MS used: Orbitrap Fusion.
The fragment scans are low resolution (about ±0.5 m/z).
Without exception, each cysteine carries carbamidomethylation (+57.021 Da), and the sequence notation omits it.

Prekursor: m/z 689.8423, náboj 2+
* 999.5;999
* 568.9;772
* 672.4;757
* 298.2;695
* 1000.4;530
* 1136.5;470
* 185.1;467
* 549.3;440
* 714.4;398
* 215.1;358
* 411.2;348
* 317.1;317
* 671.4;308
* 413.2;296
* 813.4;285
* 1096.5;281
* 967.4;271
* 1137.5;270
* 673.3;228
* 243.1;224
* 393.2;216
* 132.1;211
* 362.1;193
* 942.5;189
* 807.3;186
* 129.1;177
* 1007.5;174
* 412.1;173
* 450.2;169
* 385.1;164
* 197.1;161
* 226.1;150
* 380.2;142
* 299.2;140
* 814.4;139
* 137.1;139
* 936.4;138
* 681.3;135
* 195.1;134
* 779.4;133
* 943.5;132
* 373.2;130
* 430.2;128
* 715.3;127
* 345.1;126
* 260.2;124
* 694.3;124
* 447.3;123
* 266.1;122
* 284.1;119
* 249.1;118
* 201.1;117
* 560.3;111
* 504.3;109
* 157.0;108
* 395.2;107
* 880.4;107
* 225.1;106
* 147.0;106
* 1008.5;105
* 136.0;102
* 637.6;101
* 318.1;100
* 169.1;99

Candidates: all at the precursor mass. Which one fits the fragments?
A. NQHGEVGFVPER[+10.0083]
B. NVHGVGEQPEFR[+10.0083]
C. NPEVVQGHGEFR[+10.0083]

Select A (NQHGEVGFVPER[+10.0083]). Matched fragment ions of the b and y series: 11 for A, 2 for B and 1 for C.

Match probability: 99%
Peaks accounted for:
y1: 185.1
y3: 411.2
y6: 714.4
y7: 813.4
y8: 942.5
y9: 999.5
y10: 1136.5
y10^2: 568.9
b2: 243.1
b3: 380.2
y3-H2O: 393.2
b2-H2O: 225.1
b2-NH3: 226.1
b3-H2O: 362.1
a2: 215.1
a7: 694.3
y6+i: 715.3
y7+i: 814.4
y8+i: 943.5
y9+i: 1000.4
y10+i: 1137.5